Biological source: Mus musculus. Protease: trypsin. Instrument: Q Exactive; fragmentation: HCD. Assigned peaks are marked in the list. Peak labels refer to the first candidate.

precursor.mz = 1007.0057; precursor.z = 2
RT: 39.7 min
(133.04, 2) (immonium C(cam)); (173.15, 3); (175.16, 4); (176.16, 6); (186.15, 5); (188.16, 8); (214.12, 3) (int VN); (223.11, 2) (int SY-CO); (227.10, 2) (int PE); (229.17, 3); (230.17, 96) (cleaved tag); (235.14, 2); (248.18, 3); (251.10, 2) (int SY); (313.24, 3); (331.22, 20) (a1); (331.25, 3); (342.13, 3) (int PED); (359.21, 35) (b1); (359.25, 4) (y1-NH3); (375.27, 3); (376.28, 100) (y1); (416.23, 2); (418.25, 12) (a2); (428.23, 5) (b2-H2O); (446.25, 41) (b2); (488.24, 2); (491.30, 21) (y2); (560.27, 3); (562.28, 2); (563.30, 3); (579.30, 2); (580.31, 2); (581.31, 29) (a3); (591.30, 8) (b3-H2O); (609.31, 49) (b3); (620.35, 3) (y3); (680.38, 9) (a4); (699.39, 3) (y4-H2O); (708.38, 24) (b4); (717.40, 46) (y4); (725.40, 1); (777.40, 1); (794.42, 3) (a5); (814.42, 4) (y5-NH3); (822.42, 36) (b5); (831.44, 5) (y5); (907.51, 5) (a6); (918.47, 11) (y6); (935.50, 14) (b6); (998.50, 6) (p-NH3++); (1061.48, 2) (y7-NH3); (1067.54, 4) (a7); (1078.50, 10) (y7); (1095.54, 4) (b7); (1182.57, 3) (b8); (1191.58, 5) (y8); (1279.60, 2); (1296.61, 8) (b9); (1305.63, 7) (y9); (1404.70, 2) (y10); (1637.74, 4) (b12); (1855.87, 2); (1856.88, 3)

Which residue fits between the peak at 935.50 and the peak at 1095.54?
Difference 160.04, in line with cysteine (C) with carbamidomethylation (residue mass 160.03).

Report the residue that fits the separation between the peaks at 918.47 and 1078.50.
The interval measures 160.03 and matches cysteine (C) with carbamidomethylation, residue mass 160.03.

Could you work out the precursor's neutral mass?
M = (m/z − 1.00728) × 2 = 2011.997 Da.

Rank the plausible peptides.
[+229.1629]-ESYVNLC[+57.0215]SNPEDK[+229.1629]
Certainty: 0.99

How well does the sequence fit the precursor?
Calculation gives m/z 1007.0036, hence an error of +2.1 ppm.

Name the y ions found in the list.
y1, y2, y3, y4, y5, y6, y7, y8, y9 and y10.

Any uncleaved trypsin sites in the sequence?
Missed cleavages: none.

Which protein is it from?
Cullin-5 (Cul5, Q9D5V5), residues 182 to 194.